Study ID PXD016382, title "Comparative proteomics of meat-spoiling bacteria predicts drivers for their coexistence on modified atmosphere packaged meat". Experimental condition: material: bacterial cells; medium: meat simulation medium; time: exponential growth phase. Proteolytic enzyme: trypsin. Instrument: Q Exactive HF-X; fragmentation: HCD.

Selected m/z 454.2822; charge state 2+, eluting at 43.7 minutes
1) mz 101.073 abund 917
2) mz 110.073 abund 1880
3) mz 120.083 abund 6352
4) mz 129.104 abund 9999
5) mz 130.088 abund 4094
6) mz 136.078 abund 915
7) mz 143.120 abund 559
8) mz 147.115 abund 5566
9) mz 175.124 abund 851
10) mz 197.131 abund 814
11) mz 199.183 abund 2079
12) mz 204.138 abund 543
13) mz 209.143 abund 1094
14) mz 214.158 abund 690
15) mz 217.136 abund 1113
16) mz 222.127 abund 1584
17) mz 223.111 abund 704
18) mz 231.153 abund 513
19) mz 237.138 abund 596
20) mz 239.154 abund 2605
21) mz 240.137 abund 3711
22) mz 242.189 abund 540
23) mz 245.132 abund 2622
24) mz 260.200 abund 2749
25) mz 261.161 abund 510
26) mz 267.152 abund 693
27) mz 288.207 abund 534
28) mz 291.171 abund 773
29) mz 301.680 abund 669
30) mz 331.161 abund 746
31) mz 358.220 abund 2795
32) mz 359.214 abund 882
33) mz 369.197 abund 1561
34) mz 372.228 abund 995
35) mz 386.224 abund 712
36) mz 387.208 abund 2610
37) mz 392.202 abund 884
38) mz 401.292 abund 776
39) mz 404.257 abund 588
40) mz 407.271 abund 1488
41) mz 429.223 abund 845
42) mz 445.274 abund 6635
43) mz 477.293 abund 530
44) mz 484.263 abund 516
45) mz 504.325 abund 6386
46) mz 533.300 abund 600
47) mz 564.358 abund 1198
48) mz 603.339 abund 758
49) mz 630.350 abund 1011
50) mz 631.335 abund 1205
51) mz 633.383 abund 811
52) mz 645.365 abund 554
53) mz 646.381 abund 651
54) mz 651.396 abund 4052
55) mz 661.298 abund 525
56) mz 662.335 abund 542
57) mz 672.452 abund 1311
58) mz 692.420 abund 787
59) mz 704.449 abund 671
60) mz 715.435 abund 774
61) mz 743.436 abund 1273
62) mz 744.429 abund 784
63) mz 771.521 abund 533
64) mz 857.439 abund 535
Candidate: QKFPFLK
Confidence: highly likely
Formula: C46H70N10O9
Calculated monoisotopic mass: 906.5327 Da
Mass error: +18.8 ppm
Intensity explained: 68%
Backbone bonds with an ion: 5 of 6
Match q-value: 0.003
Precursor neutral mass: 906.550 Da
Order not fixed by the main ion series: Q1-K2
Interpreted peaks: a1 (101.073), F immonium (120.083), y1-H2O (129.104), y1-NH3 (130.088), y1 (147.115), internal-FP-CO (217.136), b2-H2O (239.154), b2-NH3 (240.137), y2-H2O (242.189), internal-FP (245.132), y2 (260.200), internal-FL (261.161), internal-PFL (358.220), b3-H2O (386.224), b3-NH3 (387.208), internal-FPF (392.202), y3 (407.271), precursor-H2O²⁺ (445.274), b4-NH3 (484.263), y4 (504.325), b5-H2O (630.350), b5-NH3 (631.335), y5 (651.396), b6-H2O (743.436)